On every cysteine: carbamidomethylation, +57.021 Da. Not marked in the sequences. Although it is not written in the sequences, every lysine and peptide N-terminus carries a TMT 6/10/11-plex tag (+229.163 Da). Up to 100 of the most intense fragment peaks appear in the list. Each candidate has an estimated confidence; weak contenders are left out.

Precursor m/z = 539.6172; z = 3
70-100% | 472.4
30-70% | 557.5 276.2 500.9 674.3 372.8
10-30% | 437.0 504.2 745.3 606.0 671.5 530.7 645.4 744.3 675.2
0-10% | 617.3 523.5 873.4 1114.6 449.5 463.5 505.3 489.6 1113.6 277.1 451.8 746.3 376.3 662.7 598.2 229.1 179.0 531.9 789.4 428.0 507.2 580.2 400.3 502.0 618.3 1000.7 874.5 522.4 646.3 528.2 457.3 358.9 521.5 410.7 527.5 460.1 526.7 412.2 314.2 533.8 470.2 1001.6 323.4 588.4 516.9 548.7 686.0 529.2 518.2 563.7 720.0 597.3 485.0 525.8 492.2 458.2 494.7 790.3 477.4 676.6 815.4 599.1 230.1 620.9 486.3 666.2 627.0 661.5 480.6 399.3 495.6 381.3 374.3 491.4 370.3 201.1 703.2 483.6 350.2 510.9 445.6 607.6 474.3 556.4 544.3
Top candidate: AVSTGVQAGIPMPC
Estimated probability: 0.99
Modifications: only the fixed ones | Theoretical neutral mass: 1615.8265 Da | Error: +2.0 ppm | Share of listed intensity explained: 73% | Bonds covered: 11 of 13 | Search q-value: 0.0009 | Protein match: 6-phosphogluconate dehydrogenase, decarboxylating (PGD, P52209) | Taxon: Homo sapiens | Cleavage: one end was not made by the enzyme | Order taken from the database: A1-V2, S3-T4
Labelled peaks:
y1 179.0
y2 276.2
b6 2+ 372.8
b2 400.3
b7 2+ 437.0
b8 2+ 472.4
b9 2+ 500.9
y4 504.2
y4 iso1 505.3
b10 2+ 557.5
b4 588.4
b11 2+ 606.0
y5 617.3
y5 iso1 618.3
b5 645.4
b5 iso1 646.3
b12 2+ 671.5
y6 674.3
y6 iso1 675.2
b6 744.3
y7 745.3
y7 iso1 746.3
y8 873.4
y8 iso1 874.5
b9 1000.7
b9 iso1 1001.6
b10 1113.6

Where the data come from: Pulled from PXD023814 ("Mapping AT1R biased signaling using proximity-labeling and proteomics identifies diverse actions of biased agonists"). Material from Homo sapiens was analysed. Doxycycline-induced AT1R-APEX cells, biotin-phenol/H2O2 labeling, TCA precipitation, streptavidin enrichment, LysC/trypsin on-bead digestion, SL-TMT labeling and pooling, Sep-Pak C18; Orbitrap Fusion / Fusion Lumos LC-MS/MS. Recorded for this sample: material: cells (streptavidin-enriched proximity-labeled proteins); genotype: doxycycline-inducible AT1R-APEX overexpression; extract: biotin-streptavidin enrichment; method: TMT multiplexed labeling, Orbitrap. Digest: trypsin. Fragmentation technique: CID. MS2 resolution: low (0.5 m/z tolerance).